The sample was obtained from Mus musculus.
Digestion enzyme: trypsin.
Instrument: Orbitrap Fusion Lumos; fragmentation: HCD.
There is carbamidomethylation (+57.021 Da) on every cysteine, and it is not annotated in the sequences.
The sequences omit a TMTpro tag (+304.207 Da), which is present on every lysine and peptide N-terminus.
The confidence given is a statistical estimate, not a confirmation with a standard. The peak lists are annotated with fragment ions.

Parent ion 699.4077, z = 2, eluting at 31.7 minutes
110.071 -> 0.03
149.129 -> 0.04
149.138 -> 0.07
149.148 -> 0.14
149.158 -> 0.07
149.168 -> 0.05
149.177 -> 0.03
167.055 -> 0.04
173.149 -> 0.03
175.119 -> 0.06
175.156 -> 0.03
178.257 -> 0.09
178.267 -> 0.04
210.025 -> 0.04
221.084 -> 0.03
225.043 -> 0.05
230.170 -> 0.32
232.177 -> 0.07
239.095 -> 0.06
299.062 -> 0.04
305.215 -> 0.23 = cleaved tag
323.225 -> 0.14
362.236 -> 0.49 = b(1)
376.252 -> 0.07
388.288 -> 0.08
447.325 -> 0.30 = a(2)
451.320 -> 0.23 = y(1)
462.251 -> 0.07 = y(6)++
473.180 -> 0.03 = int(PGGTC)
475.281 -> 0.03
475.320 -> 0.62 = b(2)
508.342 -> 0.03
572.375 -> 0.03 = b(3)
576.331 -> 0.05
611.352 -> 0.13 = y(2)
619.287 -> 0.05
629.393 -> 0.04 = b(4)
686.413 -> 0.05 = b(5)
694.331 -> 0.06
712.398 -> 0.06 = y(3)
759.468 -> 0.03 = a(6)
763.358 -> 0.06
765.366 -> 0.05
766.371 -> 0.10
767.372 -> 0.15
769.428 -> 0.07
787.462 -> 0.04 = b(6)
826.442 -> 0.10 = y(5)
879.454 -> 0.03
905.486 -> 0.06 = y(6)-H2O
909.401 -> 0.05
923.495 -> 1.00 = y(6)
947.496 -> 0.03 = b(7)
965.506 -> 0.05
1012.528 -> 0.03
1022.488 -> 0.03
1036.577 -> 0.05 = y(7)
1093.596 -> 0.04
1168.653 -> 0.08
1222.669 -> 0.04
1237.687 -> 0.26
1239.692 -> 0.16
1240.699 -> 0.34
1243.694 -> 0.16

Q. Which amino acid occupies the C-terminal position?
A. Lysine [K].

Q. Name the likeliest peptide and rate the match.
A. GLPGGTCK, probability 0.99

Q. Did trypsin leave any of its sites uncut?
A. None.